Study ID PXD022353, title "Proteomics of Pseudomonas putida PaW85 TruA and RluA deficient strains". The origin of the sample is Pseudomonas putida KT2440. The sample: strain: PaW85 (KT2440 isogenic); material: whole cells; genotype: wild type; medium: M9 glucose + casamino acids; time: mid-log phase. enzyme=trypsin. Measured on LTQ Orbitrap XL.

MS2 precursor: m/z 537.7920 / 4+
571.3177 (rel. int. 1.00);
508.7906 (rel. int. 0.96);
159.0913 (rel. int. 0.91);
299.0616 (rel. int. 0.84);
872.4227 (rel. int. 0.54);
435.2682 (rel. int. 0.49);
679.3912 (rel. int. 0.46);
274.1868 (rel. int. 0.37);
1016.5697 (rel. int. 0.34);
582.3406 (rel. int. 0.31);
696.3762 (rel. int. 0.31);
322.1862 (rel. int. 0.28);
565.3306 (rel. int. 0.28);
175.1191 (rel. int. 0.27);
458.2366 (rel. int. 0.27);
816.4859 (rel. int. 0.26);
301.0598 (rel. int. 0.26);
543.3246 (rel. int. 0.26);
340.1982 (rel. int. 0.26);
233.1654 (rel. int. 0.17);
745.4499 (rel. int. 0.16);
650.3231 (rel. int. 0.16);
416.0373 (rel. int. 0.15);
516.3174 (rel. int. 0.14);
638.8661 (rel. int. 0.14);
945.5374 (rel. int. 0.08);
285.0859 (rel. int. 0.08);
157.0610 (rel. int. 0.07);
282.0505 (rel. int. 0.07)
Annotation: 159.0913 [immonium W]; 175.1191 [y1]; 274.1868 [y2]; 458.2366 [b4]; 508.7906 [y9^2]; 516.3174 [y4]; 543.3246 [a5]; 565.3306 [y10^2]; 571.3177 [b5]; 638.8661 [y11^2]; 696.3762 [y12^2]; 745.4499 [y6]; 816.4859 [y7]; 872.4227 [b7]; 945.5374 [y8]; 1016.5697 [y9]
Best candidate: ARETLWDFIAEATKLEVR (99%)
Mods: none; Formula: C97H154N26O29; Precursor mass error: +0.6 ppm; Explained intensity: 64%; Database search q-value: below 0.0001; Taxon: Pseudomonas putida